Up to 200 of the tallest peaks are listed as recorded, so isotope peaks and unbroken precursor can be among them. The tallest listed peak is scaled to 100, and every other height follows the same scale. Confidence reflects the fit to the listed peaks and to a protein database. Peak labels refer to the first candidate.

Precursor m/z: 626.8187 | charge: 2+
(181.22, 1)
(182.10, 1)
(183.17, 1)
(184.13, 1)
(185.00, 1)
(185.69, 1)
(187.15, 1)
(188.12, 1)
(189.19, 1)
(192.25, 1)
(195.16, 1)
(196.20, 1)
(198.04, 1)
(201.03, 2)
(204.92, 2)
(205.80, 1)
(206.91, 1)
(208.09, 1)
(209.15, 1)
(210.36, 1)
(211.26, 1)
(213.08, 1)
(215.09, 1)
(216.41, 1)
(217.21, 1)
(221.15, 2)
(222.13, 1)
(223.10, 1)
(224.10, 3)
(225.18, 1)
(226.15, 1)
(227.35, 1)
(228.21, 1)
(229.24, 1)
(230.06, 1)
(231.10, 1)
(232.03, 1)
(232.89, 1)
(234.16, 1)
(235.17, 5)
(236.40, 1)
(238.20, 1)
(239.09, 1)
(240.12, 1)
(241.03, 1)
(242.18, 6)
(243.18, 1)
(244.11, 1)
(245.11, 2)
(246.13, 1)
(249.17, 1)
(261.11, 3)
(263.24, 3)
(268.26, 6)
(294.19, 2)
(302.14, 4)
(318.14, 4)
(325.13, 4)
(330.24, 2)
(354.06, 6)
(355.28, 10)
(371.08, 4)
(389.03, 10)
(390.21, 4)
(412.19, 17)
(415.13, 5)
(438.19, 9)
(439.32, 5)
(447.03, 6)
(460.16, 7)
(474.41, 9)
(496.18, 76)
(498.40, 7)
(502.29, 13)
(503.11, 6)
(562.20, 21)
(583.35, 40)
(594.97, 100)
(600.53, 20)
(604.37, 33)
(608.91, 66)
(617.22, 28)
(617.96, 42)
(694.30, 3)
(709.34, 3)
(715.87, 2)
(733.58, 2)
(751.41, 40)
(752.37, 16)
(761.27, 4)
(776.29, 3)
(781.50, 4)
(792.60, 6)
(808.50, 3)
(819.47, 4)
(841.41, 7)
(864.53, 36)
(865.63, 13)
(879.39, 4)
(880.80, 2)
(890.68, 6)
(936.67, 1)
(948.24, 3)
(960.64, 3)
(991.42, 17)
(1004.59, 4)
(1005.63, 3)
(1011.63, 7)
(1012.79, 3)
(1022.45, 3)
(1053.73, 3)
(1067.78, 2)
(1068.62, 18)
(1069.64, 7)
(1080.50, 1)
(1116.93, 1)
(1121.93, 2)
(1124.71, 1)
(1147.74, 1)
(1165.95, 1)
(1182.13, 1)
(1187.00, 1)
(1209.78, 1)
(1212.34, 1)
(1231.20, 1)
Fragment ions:
ion	m/z
b(3)-H2O+	224.10
b(3)+	242.18
y(2)+	268.26
y(3)+	355.28
b(4)+	389.03
y(4)+	412.19
a(5)+	474.41
b(5)+	502.29
y(11)++	583.35
precursor-H2O++	617.96
y(7)+	751.41
y(7)+ isotope	752.37
b(8)+	841.41
y(8)+	864.53
y(8)+ isotope	865.63
y(9)+	1011.63
y(9)+ isotope	1012.79
y(10)+	1068.62
y(10)+ isotope	1069.64
Likeliest peptide: SPGM[Oxidation]LEPLGSSR[Label:13C(6)], probability 99%
Chemical formula: C45[13C]6H87N15O19S; Share of listed intensity explained: 36%; Bond coverage: 8 of 11; Source protein: Serine/arginine repetitive matrix protein 2 (SRRM2, Q9UQ35); Protein positions: 2132-2143; Species: Homo sapiens; Measured neutral mass: 1251.623 Da; Order taken from the database: E6-L8, S11-R12

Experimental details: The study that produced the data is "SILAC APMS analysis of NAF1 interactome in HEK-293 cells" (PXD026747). Biological source: Homo sapiens. Sample conditions: strain: Flp-In T-REx 293; material: cells; time: 3 h induction. Proteins were cut into peptides with trypsin. Note that the instrument was LTQ Orbitrap Elite. Fragment m/z values are accurate only to about 0.5.